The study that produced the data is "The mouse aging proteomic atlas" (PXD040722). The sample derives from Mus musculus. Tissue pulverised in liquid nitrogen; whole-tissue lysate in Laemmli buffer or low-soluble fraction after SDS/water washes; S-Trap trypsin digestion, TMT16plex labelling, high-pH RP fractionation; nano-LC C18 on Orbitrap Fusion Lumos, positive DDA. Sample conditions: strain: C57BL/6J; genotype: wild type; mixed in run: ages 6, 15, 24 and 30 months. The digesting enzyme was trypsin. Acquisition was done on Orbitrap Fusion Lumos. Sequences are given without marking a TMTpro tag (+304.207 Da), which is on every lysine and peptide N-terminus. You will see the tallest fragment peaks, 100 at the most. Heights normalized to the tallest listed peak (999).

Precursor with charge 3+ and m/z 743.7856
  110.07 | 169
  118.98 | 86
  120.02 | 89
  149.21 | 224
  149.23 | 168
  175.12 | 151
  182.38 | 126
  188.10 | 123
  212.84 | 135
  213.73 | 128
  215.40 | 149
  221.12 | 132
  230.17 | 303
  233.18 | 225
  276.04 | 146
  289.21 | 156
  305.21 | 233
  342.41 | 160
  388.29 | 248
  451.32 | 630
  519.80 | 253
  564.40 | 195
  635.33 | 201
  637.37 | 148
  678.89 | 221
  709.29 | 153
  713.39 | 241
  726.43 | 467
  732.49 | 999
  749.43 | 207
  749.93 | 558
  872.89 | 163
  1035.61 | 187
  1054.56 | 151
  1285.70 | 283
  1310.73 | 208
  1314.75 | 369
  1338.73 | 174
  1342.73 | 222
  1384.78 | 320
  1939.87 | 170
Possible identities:
  TNDKW[Dioxidation]VIPALK - strong
Molecular formula: C84[13C]21H172N18[15N]6O27; Calculated monoisotopic mass: 2228.3350 Da; Mass error: -0.0 ppm; Explained intensity: 32%; Bonds covered: 6 of 10; From protein: Ubiquitin carboxyl-terminal hydrolase 9X (Usp9x, P70398); Position in protein: 561-571; Organism: Mus musculus; Residues whose order the peaks leave open: T1-D3, K4-W5, P8-A9
Annotation: 451.32 y1, 564.40 y2, 732.49 y4, 635.33 b3, 1285.70 b5, 1384.78 b6, 749.43 b7^2+, 305.21 whole tag